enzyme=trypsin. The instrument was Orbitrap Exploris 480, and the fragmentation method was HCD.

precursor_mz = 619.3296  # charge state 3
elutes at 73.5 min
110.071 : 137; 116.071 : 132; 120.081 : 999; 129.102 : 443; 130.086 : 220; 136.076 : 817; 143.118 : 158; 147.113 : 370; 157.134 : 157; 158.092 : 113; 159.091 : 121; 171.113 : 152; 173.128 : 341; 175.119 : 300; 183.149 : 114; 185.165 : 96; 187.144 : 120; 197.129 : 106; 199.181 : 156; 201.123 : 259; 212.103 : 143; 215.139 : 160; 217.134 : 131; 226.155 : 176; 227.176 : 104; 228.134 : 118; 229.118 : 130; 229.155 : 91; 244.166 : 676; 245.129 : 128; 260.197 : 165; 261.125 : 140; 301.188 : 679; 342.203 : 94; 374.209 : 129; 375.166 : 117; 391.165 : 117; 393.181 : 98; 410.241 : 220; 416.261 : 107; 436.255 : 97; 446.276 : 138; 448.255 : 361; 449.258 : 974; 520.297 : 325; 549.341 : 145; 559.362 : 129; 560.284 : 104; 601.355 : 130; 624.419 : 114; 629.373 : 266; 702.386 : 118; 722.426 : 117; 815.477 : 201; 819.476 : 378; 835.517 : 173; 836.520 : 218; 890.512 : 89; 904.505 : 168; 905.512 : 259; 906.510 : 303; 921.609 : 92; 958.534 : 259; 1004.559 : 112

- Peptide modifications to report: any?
  Modifications to report: none.

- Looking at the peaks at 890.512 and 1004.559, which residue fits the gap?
  Observed 114.047, residue mass 114.043, matched to asparagine (N).

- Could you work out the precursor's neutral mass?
  1854.967 Da, calculated as (m/z − 1.00728) × 3.

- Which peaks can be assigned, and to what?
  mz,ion
120.081,imm. F
136.076,imm. Y
129.102,y1-H2O
819.476,y6
147.113,y1
130.086,y1-NH3
410.241,y6^2
260.197,y2
446.276,y3
374.209,int PYI
559.362,y4
159.091,imm. W
375.166,b4-H2O
722.426,y5
1004.559,y8
560.284,int PYIW
393.181,b4
890.512,y7

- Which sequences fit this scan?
  AGYTVFGGVNAPYIWLK (prob. 99%)

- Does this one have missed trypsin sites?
  None.